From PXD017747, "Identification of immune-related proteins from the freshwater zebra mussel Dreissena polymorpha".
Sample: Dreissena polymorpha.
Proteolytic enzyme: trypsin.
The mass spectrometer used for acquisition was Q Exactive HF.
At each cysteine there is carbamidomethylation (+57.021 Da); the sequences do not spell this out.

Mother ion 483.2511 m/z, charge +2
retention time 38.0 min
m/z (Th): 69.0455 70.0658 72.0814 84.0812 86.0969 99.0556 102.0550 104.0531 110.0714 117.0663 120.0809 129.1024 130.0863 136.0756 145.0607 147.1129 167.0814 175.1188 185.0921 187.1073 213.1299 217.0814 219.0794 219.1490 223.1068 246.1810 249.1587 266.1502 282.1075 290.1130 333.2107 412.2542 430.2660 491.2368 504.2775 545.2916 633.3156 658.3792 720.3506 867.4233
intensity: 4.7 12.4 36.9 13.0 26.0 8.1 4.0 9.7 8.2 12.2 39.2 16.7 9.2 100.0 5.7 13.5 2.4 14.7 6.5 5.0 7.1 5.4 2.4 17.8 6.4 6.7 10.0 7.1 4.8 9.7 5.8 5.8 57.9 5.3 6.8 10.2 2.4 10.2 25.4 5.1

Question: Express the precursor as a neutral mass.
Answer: M = (m/z − 1.00728) × 2 = 964.488 Da.

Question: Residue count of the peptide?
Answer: The peptide has 9 residues.

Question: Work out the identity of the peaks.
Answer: 147.1129 y1 +K; 246.1810 y2 +V; 333.2107 y3 +S; 430.2660 y4 +P; 545.2916 y5 +D; 658.3792 y6 +L; 145.0607 b2 +GS; 129.1024 y1-H2O; 130.0863 y1-NH3; 412.2542 y4-H2O; 290.1130 b3-H2O; 117.0663 a2; 167.0814 internal PS-H2O; 185.0921 internal PS; 187.1073 internal SV; 70.0658 immonium P; 72.0814 immonium V; 84.0812 immonium K-NH3; 86.0969 immonium L/I; 136.0756 immonium Y

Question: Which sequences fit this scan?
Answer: GSYLDPSVK (0.99)

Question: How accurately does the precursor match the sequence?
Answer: theoretical_mz=483.2506; error=+1.1 ppm.